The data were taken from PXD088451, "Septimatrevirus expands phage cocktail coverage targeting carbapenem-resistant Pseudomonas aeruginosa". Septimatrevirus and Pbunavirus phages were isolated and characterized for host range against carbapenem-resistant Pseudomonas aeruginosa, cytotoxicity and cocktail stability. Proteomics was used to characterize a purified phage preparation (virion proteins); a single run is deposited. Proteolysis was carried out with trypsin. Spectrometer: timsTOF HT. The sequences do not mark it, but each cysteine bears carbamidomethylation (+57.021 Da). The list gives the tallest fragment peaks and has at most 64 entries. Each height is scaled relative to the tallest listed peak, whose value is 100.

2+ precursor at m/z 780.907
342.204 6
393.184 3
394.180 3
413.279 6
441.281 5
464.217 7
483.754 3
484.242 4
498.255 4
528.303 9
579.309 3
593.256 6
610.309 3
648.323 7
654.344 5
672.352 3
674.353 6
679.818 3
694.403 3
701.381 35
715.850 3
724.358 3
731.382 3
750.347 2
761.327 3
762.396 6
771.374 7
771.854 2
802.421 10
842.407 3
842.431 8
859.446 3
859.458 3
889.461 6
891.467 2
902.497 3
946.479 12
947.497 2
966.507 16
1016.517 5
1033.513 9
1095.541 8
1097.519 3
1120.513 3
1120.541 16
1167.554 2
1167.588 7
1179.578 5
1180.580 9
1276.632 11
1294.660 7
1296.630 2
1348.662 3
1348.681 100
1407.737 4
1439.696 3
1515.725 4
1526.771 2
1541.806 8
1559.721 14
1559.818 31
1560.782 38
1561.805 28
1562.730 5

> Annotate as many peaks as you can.
701.381,y7
802.421,y8
889.461,y9
946.479,y10
1033.513,y11
1120.541,y12
610.309,y13^2
724.358,y15^2
342.204,b3
528.303,b5
672.352,b7
715.850,y15-NH3^2
654.344,b7-H2O
842.431,b9-H2O

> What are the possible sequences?
LLDVSSGSTPGGMLAR, probability 0.99